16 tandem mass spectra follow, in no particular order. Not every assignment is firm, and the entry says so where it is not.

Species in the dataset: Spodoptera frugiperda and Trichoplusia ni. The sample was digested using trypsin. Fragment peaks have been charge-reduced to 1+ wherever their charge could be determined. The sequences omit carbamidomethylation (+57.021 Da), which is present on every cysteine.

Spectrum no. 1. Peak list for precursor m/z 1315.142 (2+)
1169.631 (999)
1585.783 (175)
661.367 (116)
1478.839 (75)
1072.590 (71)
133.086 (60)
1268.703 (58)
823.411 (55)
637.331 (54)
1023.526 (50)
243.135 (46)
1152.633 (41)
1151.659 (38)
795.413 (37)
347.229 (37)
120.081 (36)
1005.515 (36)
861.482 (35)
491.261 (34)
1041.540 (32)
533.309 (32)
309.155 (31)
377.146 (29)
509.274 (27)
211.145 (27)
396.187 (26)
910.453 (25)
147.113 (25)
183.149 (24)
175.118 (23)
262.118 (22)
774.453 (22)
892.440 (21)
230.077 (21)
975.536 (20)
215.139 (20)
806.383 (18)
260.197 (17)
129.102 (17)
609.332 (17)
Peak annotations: 147.113 (y1 +K); 260.197 (y2 +I); 347.229 (y3 +S); 533.309 (y4 +W); 661.367 (y6 +GA); 774.453 (y7 +I); 861.482 (y8 +S); 975.536 (y9 +N); 1072.590 (y10 +P); 1169.631 (y11 +P); 1268.703 (y12 +V); 1478.839 (y14 +PI); 243.135 (b2 +IE); 129.102 (y1-H2O); 215.139 (a2); 183.149 (PI-CO internal); 211.145 (PI internal); 230.077 (ND internal); 262.118 (FN internal); 309.155 (PPN internal); 377.146 (FND internal); 396.187 (PPNS internal); 509.274 (PPNSI internal); 120.081 (F immonium)
First choice: IEFNDTDDNSPIVPPNSIGAWSIK
Assignment confidence: 0.99
PTMs: none
Elemental formula: C117H177N29O40
Matched intensity: 72%
Organism: Spodoptera frugiperda
Measured neutral mass: 2628.269 Da

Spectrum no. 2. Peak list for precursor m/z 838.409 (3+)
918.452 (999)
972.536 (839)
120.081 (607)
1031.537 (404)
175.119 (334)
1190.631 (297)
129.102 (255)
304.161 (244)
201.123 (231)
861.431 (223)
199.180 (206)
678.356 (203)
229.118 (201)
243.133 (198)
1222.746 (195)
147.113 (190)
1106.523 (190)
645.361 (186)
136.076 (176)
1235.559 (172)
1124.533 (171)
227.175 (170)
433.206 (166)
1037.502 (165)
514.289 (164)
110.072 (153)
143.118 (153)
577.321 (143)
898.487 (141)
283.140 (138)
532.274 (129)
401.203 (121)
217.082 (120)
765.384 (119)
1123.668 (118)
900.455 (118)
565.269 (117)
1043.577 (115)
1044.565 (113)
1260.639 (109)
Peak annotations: 175.119 (y1 +R); 304.161 (y2 +E); 433.206 (y3 +E); 532.274 (y4 +V); 645.361 (y5 +L); 861.431 (y7 +SE); 918.452 (y8 +G); 1031.537 (y9 +L); 1260.639 (y12 +ASA); 229.118 (b2 +DI); 565.269 (b5 +AHQ); 283.140 (b5(2+)); 678.356 (b6 +L); 765.384 (b7 +S); 1037.502 (b10 +SAN); 1124.533 (b11 +S); 1106.523 (b11-H2O); 1235.559 (b12-H2O); 201.123 (a2); 217.082 (SE internal); 243.133 (EL internal); 110.072 (H immonium)
First choice: DIAHQLSSANSEASALGSELVEER
Assignment confidence: 0.99
PTMs: none
Elemental formula: C103H169N31O42
Matched intensity: 55%
Measured neutral mass: 2512.205 Da

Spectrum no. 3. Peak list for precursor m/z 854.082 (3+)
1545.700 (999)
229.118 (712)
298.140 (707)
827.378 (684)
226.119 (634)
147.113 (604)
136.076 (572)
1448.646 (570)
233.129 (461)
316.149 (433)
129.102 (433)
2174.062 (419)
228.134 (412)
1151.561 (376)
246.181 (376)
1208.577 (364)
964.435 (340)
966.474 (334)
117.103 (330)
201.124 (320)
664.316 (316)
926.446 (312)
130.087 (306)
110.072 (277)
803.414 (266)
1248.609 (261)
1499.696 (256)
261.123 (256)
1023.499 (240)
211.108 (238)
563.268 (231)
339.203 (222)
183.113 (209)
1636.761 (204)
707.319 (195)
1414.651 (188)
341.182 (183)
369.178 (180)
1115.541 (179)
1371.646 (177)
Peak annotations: 147.113 (y1 +K); 246.181 (y2 +V); 563.268 (y5 +SDD); 664.316 (y6 +T); 827.378 (y7 +Y); 926.446 (y8 +V); 1151.561 (y11 +PGA); 1208.577 (y12 +G); 1371.646 (y13 +Y); 1499.696 (y15 +GA); 1636.761 (y16 +H); 2174.062 (y21); 229.118 (b2 +LD); 316.149 (b3 +S); 129.102 (y1-H2O); 130.087 (y1-NH3); 211.108 (b2-H2O); 298.140 (b3-H2O); 369.178 (b4-H2O); 201.124 (a2); 226.119 (PQ internal); 228.134 (GAV internal); 339.203 (PQL internal); 110.072 (H immonium); 136.076 (Y immonium)
First choice: LDSAPQLAQHGAYGPGAVYTSDDVK
Assignment confidence: 0.99
PTMs: none
Elemental formula: C112H170N30O39
Matched intensity: 66%
Organism: Spodoptera frugiperda
Measured neutral mass: 2559.224 Da

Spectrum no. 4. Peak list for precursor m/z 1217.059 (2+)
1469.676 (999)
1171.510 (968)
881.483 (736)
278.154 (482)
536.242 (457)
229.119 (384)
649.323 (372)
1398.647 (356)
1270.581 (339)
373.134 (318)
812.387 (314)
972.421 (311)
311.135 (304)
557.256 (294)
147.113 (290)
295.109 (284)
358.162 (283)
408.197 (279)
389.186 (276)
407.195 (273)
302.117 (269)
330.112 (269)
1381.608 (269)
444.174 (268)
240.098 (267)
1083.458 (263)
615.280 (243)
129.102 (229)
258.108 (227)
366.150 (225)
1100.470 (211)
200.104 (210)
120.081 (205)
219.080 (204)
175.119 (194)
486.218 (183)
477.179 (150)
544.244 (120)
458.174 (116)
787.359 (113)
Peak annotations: 147.113 (y1 +K); 278.154 (y2 +M); 407.195 (y3 +E); 536.242 (y4 +E); 649.323 (y5 +L); 812.387 (y6 +Y); 972.421 (y7 +C); 1100.470 (y8 +Q); 1171.510 (y9 +A); 1270.581 (y10 +V); 1398.647 (y11 +Q); 1469.676 (y12 +A); 229.119 (b2 +LD); 358.162 (b3 +E); 486.218 (b4 +Q); 557.256 (b5 +A); 129.102 (y1-H2O); 389.186 (y3-H2O); 1083.458 (y8-NH3); 1381.608 (y11-NH3); 787.359 (b7-CH4SO); 200.104 (QA internal); 219.080 (AM(ox) internal); 240.098 (EQ-H2O internal); 258.108 (EQ internal); 295.109 (M(ox)F internal); 366.150 (AM(ox)F internal); 373.134 (DEQ internal); 408.197 (M(ox)FL internal); 444.174 (DEQA internal); 120.081 (F immonium)
First choice: LDEQAM(ox)FLAQVAQCYLEEMK
Assignment confidence: 0.99
PTMs: oxidation on M6
Elemental formula: C105H165N25O35S3
Matched intensity: 81%
Measured neutral mass: 2432.103 Da

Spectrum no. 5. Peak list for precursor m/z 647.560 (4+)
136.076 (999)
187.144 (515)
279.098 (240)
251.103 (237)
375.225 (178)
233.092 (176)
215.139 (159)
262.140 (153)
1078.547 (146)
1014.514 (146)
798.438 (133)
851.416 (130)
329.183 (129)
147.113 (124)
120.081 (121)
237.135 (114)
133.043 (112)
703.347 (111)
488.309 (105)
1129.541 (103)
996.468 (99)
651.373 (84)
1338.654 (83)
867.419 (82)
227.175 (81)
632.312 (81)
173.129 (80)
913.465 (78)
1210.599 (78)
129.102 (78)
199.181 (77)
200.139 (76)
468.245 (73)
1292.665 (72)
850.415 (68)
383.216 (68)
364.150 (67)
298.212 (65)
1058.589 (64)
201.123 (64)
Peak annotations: 383.216 (y3 +HAR); 867.419 (y7); 996.468 (y8 +E); 1210.599 (y10 +TL); 1338.654 (y12 +GA); 632.312 (y11-H2O(2+)); 120.081 (F immonium); 133.043 (C(cam) immonium)
First choice: VLM(ox)LSGAGALCCGATLEEAFHHAR
Assignment confidence: 0.60
Measured neutral mass: 2586.211 Da

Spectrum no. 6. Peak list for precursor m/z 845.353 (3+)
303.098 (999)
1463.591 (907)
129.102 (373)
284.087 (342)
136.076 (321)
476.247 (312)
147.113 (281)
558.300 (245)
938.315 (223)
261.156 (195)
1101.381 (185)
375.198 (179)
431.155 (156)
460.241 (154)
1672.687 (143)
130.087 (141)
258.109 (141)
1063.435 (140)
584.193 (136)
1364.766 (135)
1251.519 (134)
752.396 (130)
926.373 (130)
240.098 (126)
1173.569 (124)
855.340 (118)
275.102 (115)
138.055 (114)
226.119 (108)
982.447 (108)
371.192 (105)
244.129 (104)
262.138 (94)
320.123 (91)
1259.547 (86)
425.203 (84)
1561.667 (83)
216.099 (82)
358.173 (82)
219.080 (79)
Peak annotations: 147.113 (y1 +K); 262.138 (y2 +D); 425.203 (y3 +Y); 855.340 (y7); 926.373 (y8 +A); 1063.435 (y9 +H); 1251.519 (y11 +ST); 1463.591 (y13 +PD); 129.102 (y1-H2O); 130.087 (y1-NH3); 244.129 (y2-H2O); 284.087 (b3-H2O); 584.193 (b6-H2O); 240.098 (AGE-H2O internal); 258.109 (AGE internal); 371.192 (IEQ internal); 136.076 (Y immonium)
First choice: EGDANDIEQVPDSTHAGEEDYDK
Assignment confidence: 0.90
PTMs: none
Elemental formula: C103H152N28O47
Matched intensity: 47%
Measured neutral mass: 2533.037 Da

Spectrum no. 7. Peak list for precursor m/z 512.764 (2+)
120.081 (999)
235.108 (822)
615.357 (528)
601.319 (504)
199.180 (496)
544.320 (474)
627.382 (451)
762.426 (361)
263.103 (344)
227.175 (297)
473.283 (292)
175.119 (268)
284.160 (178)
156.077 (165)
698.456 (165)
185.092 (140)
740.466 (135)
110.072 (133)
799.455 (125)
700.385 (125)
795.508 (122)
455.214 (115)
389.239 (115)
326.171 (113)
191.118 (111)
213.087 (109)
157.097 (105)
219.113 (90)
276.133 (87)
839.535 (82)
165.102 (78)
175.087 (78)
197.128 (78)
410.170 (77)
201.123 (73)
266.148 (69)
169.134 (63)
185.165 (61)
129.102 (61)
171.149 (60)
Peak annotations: 175.119 (y1 +R); 473.283 (y5); 544.320 (y6 +A); 615.357 (y7 +A); 762.426 (y8 +F); 263.103 (b2 +DF); 410.170 (b3 +F); 235.108 (a2); 191.118 (FA-CO internal); 219.113 (FA internal); 120.081 (F immonium)
First choice: DFFAAGAGLR
Assignment confidence: 0.99
PTMs: none
Elemental formula: C47H69N13O13
Matched intensity: 50%
Measured neutral mass: 1023.513 Da

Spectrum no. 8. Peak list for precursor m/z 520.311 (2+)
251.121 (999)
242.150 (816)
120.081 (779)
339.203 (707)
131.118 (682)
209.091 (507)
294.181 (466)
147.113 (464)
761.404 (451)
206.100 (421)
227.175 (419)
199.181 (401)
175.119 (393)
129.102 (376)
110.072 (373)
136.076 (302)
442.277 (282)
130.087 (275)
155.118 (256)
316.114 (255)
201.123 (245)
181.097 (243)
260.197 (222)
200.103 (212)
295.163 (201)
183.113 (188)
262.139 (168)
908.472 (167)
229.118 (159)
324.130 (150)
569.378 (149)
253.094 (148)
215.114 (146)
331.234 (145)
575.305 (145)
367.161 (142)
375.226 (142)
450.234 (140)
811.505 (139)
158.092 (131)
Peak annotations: 175.119 (y1 +R); 569.378 (y5); 811.505 (y7 +EI); 229.118 (b2 +VE); 158.092 (y1-NH3); 201.123 (a2)
First choice: VEEILAPLR
Assignment confidence: 0.90
PTMs: none
Elemental formula: C47H82N12O14
Matched intensity: 9%
Measured neutral mass: 1038.607 Da

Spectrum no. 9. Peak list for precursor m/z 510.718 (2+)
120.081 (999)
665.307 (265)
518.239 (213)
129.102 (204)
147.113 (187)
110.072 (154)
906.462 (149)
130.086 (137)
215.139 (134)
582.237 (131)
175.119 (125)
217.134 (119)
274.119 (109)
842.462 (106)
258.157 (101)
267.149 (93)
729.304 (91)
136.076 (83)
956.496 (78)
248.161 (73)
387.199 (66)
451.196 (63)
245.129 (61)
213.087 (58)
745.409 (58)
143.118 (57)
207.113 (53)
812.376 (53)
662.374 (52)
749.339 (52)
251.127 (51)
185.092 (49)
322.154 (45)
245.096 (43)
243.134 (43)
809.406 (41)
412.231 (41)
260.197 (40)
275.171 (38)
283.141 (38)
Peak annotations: 175.119 (y1 +R); 322.154 (y2 +M(ox)); 451.196 (y3 +E); 582.237 (y4 +M); 729.304 (y5 +F); 258.157 (y2-CH4SO); 387.199 (y3-CH4SO); 518.239 (y4-CH4SO); 665.307 (y5-CH4SO); 812.376 (y6-CH4SO); 274.119 (b3-H2O); 120.081 (F immonium)
First choice: GSFFMEM(ox)R
Assignment confidence: 0.99
PTMs: oxidation on M7
Elemental formula: C44H65N11O13S2
Matched intensity: 50%
Measured neutral mass: 1019.421 Da

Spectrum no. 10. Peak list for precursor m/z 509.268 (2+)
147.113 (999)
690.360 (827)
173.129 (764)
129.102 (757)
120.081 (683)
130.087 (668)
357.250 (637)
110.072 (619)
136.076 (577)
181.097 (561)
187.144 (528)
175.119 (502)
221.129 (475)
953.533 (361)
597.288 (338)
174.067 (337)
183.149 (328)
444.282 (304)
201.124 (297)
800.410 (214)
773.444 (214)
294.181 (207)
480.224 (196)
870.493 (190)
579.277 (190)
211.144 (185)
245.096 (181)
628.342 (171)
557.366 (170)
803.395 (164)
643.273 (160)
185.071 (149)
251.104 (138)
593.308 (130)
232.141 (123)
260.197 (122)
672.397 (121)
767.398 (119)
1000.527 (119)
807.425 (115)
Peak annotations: 147.113 (y1 +K); 260.197 (y2 +I); 357.250 (y3 +P); 444.282 (y4 +S); 557.366 (y5 +L); 672.397 (y6 +D); 773.444 (y7 +T); 870.493 (y8 +P); 245.096 (b2 +M(ox)P); 129.102 (y1-H2O); 130.087 (y1-NH3); 181.097 (b2-CH4SO); 597.288 (b6-CH4SO); 643.273 (b6-H2O); 807.425 (b8-CH4SO)
First choice: M(ox)PTDLSPIK
Assignment confidence: 0.99
PTMs: oxidation on M1
Elemental formula: C44H76N10O15S
Matched intensity: 40%
Measured neutral mass: 1016.521 Da

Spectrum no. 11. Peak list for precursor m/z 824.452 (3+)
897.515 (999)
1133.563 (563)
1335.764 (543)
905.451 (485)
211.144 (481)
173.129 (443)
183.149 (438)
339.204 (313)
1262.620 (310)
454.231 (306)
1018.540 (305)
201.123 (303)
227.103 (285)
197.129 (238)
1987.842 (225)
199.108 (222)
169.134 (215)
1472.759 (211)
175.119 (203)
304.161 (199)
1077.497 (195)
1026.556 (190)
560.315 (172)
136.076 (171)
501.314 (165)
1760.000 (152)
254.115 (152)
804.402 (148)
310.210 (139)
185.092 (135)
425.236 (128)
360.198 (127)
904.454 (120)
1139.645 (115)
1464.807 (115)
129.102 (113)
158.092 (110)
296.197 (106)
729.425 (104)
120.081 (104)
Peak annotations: 501.314 (y4); 729.425 (y6 +VE); 897.515 (y8 +PA); 1026.556 (y9 +E); 1139.645 (y10 +I); 1335.764 (y12 +PV); 1464.807 (y13 +E); 1760.000 (y16 +PVV); 201.123 (b2 +SI); 129.102 (y1-H2O); 173.129 (a2); 296.197 (PVV internal); 310.210 (PVI internal)
First choice: SISPEPTPVVEPVIEPAVEPTRK
Assignment confidence: 0.90
PTMs: none
Elemental formula: C111H183N27O36
Matched intensity: 35%
Organism: Spodoptera frugiperda
Measured neutral mass: 2470.334 Da

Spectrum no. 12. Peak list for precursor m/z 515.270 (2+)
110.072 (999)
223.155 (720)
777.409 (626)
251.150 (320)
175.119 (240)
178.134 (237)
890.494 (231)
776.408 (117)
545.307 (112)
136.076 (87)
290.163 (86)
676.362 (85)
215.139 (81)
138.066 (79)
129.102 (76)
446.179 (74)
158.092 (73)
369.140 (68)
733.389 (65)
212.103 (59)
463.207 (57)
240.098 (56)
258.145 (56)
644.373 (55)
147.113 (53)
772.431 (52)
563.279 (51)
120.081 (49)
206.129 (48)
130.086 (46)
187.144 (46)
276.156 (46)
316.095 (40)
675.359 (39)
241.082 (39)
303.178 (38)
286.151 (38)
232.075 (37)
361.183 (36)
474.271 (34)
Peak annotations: 175.119 (y1 +R); 361.183 (y3 +AD); 474.271 (y4 +L); 545.307 (y5 +A); 644.373 (y6 +V); 772.431 (y7 +Q); 158.092 (y1-NH3); 240.098 (b2-H2O); 241.082 (b2-NH3); 369.140 (b3-NH3)
First choice: QEQVALADR
Assignment confidence: 0.90
PTMs: none
Elemental formula: C42H72N14O16
Matched intensity: 14%
Measured neutral mass: 1028.525 Da

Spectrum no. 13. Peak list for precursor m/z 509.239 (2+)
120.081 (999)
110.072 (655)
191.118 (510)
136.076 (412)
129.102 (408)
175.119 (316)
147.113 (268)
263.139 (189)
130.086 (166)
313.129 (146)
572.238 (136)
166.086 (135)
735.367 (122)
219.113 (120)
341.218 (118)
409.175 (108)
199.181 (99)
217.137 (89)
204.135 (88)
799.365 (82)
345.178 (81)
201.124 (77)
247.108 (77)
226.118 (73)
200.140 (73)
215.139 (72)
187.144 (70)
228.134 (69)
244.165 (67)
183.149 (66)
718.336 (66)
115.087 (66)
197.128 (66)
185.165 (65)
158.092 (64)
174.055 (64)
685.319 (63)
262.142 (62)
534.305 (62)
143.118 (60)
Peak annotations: 147.113 (y1 +K); 262.142 (y2 +D); 409.175 (y3 +M(ox)); 572.238 (y4 +Y); 685.319 (y5 +L); 799.365 (y6 +N); 219.113 (b2 +AF); 129.102 (y1-H2O); 130.086 (y1-NH3); 345.178 (y3-CH4SO); 735.367 (y6-CH4SO); 191.118 (a2); 200.140 (NL-CO internal); 228.134 (NL internal); 120.081 (F immonium); 136.076 (Y immonium)
First choice: AFNLYM(ox)DK
Assignment confidence: 0.99
PTMs: oxidation on M6
Elemental formula: C46H68N10O14S
Matched intensity: 56%
Measured neutral mass: 1016.463 Da

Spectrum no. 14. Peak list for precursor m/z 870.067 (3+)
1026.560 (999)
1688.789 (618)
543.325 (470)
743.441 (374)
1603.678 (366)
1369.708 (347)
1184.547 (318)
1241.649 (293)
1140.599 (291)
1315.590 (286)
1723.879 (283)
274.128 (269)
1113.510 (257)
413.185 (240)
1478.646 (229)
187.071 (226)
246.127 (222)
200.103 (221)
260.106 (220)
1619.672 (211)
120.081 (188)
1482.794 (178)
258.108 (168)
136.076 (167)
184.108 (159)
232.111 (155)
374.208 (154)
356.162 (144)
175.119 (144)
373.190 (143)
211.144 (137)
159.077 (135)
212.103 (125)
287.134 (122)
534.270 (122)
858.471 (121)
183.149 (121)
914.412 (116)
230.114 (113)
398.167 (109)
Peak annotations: 534.270 (y5); 914.412 (y8 +ENH); 1113.510 (y10 +AQ); 1184.547 (y11 +A); 1315.590 (y12 +M); 1478.646 (y13 +Y); 1688.789 (y15 +PL); 187.071 (b2 +AD); 258.108 (b3 +A); 159.077 (a2); 230.114 (a3); 200.103 (AAG internal); 287.134 (AQS internal); 374.208 (PLY internal); 120.081 (F immonium); 136.076 (Y immonium)
First choice: ADAQSAAGFTPLYMAAQENHAGCVK
Assignment confidence: 0.90
PTMs: only the fixed ones
Elemental formula: C111H170N32O37S2
Matched intensity: 36%
Measured neutral mass: 2607.179 Da

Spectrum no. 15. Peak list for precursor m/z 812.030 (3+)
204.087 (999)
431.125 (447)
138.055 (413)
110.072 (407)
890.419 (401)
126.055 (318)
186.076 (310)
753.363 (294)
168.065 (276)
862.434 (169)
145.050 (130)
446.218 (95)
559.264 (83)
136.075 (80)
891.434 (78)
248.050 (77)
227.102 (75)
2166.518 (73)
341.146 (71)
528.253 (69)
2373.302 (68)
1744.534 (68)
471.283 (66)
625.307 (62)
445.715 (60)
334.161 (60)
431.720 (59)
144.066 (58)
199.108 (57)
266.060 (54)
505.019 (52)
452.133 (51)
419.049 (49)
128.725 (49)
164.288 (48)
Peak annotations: 528.253 (b5); 625.307 (b6 +P); 753.363 (b7 +Q); 890.419 (b8 +H); 445.715 (b8(2+)); 862.434 (a8); 341.146 (PEN internal); 110.072 (H immonium)
First choice: GRENAPQHPENQGGGGGM(ox)PPM(ox)QR
Assignment confidence: 0.60
Measured neutral mass: 2433.068 Da

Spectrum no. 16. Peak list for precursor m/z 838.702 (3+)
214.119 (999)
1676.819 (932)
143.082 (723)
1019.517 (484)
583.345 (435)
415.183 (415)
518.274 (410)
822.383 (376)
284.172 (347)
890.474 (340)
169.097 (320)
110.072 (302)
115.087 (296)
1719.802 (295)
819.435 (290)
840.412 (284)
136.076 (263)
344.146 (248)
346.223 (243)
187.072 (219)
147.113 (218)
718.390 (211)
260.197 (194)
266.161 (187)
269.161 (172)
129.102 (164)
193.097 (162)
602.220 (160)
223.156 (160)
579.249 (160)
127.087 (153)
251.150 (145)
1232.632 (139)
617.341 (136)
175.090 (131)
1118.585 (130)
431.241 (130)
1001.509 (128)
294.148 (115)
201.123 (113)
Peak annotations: 147.113 (y1 +K); 284.172 (y2 +H); 431.241 (y3 +F); 518.274 (y4 +S); 617.341 (y5 +V); 718.390 (y6 +T); 819.435 (y7 +T); 890.474 (y8 +A); 1019.517 (y9 +E); 1118.585 (y10 +V); 1232.632 (y11 +N); 1719.802 (y15); 143.082 (b2 +AA); 214.119 (b3 +A); 129.102 (y1-H2O); 266.161 (y2-H2O); 1001.509 (y9-H2O); 115.087 (a2); 201.123 (TV internal); 602.220 (PTCEN internal); 110.072 (H immonium); 136.076 (Y immonium)
First choice: AAAMGYDDPTCENVEATTVSFHK
Assignment confidence: 0.99
PTMs: only the fixed ones
Elemental formula: C106H160N28O39S2
Matched intensity: 57%
Measured neutral mass: 2513.084 Da